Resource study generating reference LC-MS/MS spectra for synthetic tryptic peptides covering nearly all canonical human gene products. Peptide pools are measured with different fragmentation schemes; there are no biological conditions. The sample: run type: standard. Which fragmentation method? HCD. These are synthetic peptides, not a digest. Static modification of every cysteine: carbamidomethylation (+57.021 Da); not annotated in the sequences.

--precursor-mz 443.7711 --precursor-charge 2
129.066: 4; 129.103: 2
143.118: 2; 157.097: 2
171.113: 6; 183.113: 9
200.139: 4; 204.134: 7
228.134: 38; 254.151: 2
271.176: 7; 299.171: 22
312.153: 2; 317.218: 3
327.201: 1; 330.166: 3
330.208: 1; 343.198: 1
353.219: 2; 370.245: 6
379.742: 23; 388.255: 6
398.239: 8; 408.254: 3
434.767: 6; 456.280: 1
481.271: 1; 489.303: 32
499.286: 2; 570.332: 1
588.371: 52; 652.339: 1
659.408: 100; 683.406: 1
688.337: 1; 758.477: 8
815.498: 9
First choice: AGVAVTALGK (confidence 99%)
Formula: C39H71N11O12; Theoretical neutral mass: 885.5284 Da; Mass error: -0.8 ppm; Share of listed intensity explained: 94%; Cleavages seen: 8 of 9; Observed mass: 885.528 Da; Order not shown by the fragments: G9-K10
Fragment matches:
129.066: 4 = b2; 129.103: 2 = y1-H2O
143.118: 2 = int(VA-CO); 157.097: 2 = int(GV)
171.113: 6 = int(VA); 183.113: 9 = unknown
200.139: 4 = a3; 204.134: 7 = y2
228.134: 38 = b3; 254.151: 2 = unknown
271.176: 7 = a4; 299.171: 22 = b4
312.153: 2 = unknown; 317.218: 3 = y3
327.201: 1 = int(GVAV); 330.166: 3 = unknown
330.208: 1 = y7++; 343.198: 1 = int(AVTA)
353.219: 2 = unknown; 370.245: 6 = y4-H2O
379.742: 23 = y8++; 388.255: 6 = y4
398.239: 8 = b5; 408.254: 3 = y9++
434.767: 6 = prec-H2O++; 456.280: 1 = unknown
481.271: 1 = unknown; 489.303: 32 = y5
499.286: 2 = b6; 570.332: 1 = unknown
588.371: 52 = y6; 652.339: 1 = unknown
659.408: 100 = y7; 683.406: 1 = b8
688.337: 1 = unknown; 758.477: 8 = y8
815.498: 9 = y9